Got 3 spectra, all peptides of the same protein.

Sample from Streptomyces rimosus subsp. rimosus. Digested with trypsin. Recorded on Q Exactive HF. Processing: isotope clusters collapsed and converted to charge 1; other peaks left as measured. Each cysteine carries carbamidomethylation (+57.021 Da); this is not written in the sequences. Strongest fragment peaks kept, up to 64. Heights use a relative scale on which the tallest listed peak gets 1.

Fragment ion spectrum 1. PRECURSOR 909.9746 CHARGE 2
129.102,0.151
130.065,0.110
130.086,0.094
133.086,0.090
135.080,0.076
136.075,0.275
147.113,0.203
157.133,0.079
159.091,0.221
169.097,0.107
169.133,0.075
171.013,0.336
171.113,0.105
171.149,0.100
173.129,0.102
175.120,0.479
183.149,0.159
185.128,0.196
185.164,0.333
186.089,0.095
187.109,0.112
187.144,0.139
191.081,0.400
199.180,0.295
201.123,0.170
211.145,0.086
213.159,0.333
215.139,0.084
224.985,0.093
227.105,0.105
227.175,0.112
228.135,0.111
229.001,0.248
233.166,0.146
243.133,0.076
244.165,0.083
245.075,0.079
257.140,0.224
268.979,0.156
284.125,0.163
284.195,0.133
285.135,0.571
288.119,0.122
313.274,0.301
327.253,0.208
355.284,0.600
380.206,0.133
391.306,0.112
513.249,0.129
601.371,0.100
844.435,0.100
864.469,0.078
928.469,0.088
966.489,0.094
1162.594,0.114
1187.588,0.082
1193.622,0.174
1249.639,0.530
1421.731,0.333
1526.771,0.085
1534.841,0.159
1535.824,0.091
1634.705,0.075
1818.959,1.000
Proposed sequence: HFIDLFTTQDLEALR
Assignment confidence: secure, 99%
Interpreted peaks:
ion	m/z
parent	1818.96
b2	285.14
y1	175.12
y12	1421.73
a2	257.14
y10	1193.62
b3-H2O	380.21
b4	513.25
y5	601.37
y8-NH3	928.47

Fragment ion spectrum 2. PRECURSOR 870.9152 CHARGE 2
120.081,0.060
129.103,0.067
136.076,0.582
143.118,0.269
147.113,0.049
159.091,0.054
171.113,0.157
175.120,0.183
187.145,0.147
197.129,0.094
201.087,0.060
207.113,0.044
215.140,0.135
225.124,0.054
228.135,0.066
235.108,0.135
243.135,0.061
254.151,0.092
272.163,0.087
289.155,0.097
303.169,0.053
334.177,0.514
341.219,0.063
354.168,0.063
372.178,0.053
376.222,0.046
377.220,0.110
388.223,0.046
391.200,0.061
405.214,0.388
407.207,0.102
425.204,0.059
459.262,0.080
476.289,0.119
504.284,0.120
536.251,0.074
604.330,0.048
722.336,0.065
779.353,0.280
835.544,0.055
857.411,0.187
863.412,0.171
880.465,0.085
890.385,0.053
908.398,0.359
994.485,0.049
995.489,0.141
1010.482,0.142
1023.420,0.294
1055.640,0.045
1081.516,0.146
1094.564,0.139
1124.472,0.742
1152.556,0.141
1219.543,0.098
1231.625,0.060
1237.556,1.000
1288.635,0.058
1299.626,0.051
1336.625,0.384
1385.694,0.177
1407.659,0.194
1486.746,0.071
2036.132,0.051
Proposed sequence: GLYAVLTDEGWETMR
Assignment confidence: secure, 99%
Interpreted peaks:
ion	m/z
y10	1237.56
y9	1124.47
Y immonium	136.08
b3	334.18
b4	405.21
y11	1336.63
y7	908.40
y8	1023.42
y6	779.35
a2	143.12
y12	1407.66
y1	175.12
b2	171.11
internal LT-CO	187.15
internal YA	235.11
internal LT	215.14
b5	504.28
a5	476.29
a4	377.22
y3	407.21
y10-H2O	1219.54
internal LT-H2O	197.13
y4	536.25
y5	722.34
W immonium	159.09
y7-H2O	890.39
internal YA-CO	207.11

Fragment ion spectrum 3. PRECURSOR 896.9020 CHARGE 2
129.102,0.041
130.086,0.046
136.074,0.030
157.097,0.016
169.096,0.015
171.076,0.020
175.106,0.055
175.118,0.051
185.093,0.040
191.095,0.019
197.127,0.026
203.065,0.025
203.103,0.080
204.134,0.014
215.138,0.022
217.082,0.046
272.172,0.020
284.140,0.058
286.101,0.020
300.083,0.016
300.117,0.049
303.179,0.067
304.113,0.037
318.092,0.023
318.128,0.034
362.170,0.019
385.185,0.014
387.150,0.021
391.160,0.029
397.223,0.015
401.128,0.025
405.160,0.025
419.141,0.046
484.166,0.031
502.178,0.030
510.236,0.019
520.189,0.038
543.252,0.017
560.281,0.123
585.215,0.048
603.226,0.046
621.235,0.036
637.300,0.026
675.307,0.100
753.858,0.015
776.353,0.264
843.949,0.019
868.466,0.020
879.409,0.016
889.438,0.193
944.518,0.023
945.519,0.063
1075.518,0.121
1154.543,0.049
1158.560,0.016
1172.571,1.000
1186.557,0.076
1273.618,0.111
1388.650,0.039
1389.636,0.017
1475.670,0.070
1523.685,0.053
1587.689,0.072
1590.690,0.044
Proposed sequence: TTDSDTPWLTDQEQR
Assignment confidence: secure, 99%
Interpreted peaks:
ion	m/z
y9	1172.57
y6	776.35
y7	889.44
y4	560.28
y8	1075.52
y10	1273.62
y5	675.31
b2	203.10
y12	1475.67
y2	303.18
internal PW	284.14
a2	175.11
y1	175.12
b3-H2O	300.12
y9-H2O	1154.54
internal TDSD	419.14
b6-H2O	603.23
internal TD	217.08
y13	1590.69
b2-H2O	185.09
y11	1388.65
b5	520.19
internal TDS	304.11
b6	621.24
b3	318.13
b5-H2O	502.18
internal LT-H2O	197.13
y10^2+	637.30
internal DS	203.07
b4	405.16
internal DSD	318.09
internal LT	215.14
b4-H2O	387.15
internal TDS-H2O	286.10
y4-NH3	543.25
internal DSD-H2O	300.08
internal PWL	397.22
internal TPW	385.19

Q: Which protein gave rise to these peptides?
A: Transcriptional repressor MprA (SRIMR7_12405, A0ABY3Z397).

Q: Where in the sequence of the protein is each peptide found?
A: TTDSDTPWLTDQEQR (2-16), GLYAVLTDEGWETMR (100-114), HFIDLFTTQDLEALR (127-141).

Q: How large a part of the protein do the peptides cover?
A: Residue count: 45 covered of 158 total (28%).